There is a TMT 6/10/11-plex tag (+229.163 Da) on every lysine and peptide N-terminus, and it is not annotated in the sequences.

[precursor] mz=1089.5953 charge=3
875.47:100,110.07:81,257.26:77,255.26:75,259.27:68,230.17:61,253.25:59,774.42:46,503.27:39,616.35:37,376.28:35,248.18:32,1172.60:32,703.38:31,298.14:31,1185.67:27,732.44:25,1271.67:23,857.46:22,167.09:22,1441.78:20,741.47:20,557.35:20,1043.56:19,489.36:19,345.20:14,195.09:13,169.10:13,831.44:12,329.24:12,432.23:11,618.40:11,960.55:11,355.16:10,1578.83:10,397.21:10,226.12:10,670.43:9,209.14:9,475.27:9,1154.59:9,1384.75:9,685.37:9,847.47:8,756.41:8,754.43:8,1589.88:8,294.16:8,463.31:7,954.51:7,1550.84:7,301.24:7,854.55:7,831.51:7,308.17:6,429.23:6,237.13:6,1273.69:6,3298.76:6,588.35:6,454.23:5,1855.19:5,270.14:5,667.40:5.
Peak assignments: y_1+ +K = 376.28; y_2+ +L = 489.36; y_3+ +E = 618.40; y_4+ +N = 732.44; y_5+ +V = 831.51; y_6+ +E = 960.55; y_8+ +PQ = 1185.67; y_12+ = 1589.88; b_1+ +D = 345.20; b_2+ +S = 432.23; b_3+ +A = 503.27; b_4+ +I = 616.35; b_5+ +S = 703.38; b_6+ +A = 774.42; b_7+ +T = 875.47; b_9+ +PA = 1043.56; b_10+ +E = 1172.60; b_11+ +V = 1271.67; b_12+ +L = 1384.75; b_13+ +G = 1441.78; b_14+ +H = 1578.83; y_22-H2O++ = 1273.69; b_5-H2O+ = 685.37; b_6-H2O+ = 756.41; b_7-H2O+ = 857.46; b_8-H2O+ = 954.51; b_10-H2O+ = 1154.59; a_3+ = 475.27; a_4+ = 588.35; a_7+ = 847.47; a_14+ = 1550.84; int GH-CO = 167.09; int PA = 169.10; int GH = 195.09; int HV-CO = 209.14; int PQ = 226.12; int HV = 237.13; int ATP = 270.14; int GHV = 294.16; int PAE = 298.14; int LGH = 308.17; int PQE = 355.16; int PAEV = 397.21; int PQEV = 454.23; immonium H = 110.07; tag ion = 230.17
Leading candidate: DSAISATPAEVLGHVFGLSPQEVNELK - 0.99
Modifications: only the fixed ones
Chemical formula: C140[13C]8H238N34[15N]2O46
Calculated mass: 3265.7600 Da
Matched intensity: 68%
Cleavages seen: 21 of 26
Source protein: Cupin type-1 domain-containing protein (KIW84_032049, A0A9D4XTC5)
Location: 517-543
Order not shown by the fragments: P8-A9, F16-S19, P20-Q21

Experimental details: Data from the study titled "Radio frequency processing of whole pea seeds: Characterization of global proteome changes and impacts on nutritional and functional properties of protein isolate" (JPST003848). The sample comes from Lathyrus oleraceus subsp. oleraceus. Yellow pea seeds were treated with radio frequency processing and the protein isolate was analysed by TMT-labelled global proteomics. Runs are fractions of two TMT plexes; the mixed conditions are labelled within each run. The sample: material: seed protein isolate. Proteolysis: trypsin. Data were collected on Q Exactive.